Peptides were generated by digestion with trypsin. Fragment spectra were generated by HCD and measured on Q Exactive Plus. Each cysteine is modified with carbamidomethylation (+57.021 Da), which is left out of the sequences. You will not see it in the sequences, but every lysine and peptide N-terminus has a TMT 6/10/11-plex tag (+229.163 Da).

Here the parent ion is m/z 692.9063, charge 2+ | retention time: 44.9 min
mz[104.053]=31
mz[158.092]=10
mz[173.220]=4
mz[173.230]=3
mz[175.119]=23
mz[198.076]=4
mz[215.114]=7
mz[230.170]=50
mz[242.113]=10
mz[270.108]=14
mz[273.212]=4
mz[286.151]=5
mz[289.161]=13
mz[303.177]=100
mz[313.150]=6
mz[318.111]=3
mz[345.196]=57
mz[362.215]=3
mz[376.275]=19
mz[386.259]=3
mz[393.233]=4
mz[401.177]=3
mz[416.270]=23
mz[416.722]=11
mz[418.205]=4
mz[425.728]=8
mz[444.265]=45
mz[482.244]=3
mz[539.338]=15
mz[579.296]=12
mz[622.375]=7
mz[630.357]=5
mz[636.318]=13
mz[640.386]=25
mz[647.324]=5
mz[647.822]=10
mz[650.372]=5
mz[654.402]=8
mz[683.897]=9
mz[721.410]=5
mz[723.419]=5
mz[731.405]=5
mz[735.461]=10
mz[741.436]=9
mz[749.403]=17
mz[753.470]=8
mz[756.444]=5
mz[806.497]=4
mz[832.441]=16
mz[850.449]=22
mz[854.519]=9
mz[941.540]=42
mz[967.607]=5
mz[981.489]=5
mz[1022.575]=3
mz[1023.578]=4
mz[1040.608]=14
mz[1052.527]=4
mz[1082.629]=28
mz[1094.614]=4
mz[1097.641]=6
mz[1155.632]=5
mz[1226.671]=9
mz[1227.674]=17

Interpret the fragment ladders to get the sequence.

For precursor m/z 692.9063 and charge 2+: neutral mass 1383.798 Da.

y ions read from the C-terminal end; the starting point is water plus a proton (19.018):
y1 175.119: +156.101 = R
y(n) 303.177: +128.058 = a gap that may be Q, or A + G (this step gives no order)
y(n) 418.205: +115.028 = D
y(n) 731.405: +313.200 = a gap (residues unknown)
y(n) 941.540: +210.135 = a gap that may be L/I + P (this step gives no order)
y(n) 1040.608: +99.068 = V
Remainder from the last y ion to MH+: 344.20 = D with the terminal +229.16

b-ion series, N-terminus onward, starting at 1.007 (a proton):
b1 345.196: +344.189 = D with the terminal +229.16
b2 444.265: +99.069 = V
b4 654.402: +210.137 = a gap that may be L/I + P (this step gives no order)
b5 741.436: +87.034 = S
b6 854.519: +113.083 = L/I
b7 967.607: +113.088 = L/I
b8 1082.629: +115.022 = D
Interval from the last b ion to the full peptide (MH+ less H2O): 284.17 = a gap that may be Q + R (this step gives no order)

These singly charged ions give only part of the sequence: DV[210.137]SLLD[128.058]R. I and L are not distinguished.

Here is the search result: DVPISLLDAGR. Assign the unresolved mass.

The gap of 210.137 is PI, calculated 210.137.
The gap of 128.058 is AG, calculated 128.059.
The peptide's calculated mass is 1383.792 Da.

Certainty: near certain, 99%
Marked peaks: 158.09 (y1-17), 175.12 (y1), 215.11 (y2-17), 230.17 (intact tag), 286.15 (y3-17), 303.18 (y3), 345.20 (b1), 401.18 (y4-17), 416.27 (a2), 418.21 (y4), 444.27 (b2), 654.40 (b4), 683.90 (precursor-18^2), 723.42 (b5-18), 731.41 (y7), 741.44 (b5), 854.52 (b6), 941.54 (y9), 967.61 (b7), 1023.58 (y10-17), 1040.61 (y10), 1082.63 (b8)